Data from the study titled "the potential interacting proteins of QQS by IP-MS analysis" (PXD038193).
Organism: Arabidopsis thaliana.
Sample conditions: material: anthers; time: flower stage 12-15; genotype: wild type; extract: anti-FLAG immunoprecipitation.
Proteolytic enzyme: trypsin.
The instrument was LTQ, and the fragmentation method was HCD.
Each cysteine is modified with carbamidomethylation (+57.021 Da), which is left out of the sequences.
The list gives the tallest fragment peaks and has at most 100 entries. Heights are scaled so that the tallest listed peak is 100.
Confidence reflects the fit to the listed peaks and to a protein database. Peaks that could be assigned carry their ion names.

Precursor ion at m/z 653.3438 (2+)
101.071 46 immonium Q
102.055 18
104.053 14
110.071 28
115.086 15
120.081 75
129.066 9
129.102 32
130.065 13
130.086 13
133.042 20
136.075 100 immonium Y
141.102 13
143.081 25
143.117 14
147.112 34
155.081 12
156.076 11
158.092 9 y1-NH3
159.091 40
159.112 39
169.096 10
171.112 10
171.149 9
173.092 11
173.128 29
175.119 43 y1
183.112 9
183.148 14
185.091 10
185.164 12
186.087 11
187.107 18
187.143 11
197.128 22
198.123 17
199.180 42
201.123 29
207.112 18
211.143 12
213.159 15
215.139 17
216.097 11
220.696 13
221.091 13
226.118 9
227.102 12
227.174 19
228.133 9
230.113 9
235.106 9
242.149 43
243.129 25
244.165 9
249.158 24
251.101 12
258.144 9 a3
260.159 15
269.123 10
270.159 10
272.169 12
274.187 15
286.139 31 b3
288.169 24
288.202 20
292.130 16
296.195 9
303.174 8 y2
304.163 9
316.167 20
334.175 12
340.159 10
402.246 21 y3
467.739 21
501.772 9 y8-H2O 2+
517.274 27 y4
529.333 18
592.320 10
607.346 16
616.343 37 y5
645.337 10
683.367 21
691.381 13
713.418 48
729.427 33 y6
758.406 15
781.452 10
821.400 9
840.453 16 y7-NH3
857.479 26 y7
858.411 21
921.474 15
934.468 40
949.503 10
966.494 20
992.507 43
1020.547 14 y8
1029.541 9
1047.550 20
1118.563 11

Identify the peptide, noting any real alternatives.
GDLYQLVDVQR
How sure: high

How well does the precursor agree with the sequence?
Calculated m/z 653.3435 implies an error of +0.4 ppm.